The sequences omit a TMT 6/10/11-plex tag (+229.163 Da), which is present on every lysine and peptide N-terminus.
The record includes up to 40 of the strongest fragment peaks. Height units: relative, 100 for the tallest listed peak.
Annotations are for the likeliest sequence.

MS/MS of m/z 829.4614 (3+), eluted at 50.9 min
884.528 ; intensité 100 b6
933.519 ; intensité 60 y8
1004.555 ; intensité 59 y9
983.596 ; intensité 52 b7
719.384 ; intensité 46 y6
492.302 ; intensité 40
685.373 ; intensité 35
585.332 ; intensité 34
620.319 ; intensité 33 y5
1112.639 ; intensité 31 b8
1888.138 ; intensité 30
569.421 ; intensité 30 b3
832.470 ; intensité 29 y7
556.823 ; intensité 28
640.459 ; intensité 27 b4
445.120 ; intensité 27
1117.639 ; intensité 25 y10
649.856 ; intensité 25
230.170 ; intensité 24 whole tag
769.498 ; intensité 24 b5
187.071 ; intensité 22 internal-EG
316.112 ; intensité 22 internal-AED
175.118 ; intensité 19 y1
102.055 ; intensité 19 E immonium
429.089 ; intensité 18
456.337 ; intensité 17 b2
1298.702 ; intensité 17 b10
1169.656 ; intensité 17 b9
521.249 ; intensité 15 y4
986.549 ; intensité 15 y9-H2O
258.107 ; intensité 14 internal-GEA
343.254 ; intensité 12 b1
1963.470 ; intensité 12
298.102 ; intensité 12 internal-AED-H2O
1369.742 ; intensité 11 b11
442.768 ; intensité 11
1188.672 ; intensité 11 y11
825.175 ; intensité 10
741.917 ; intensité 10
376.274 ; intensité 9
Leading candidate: LIIAEDVEGEALATLVVNTMR
Confidence: very likely
Elemental formula: C106[13C]4H189N26[15N]O35S; Monoisotopic mass: 2485.3665 Da; Precursor error: -1.6 ppm; Explained intensity: 73%; Cleavages seen: 18 of 20; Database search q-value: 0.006; Neutral mass: 2485.362 Da

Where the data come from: Digested with trypsin. Fragmentation used: HCD.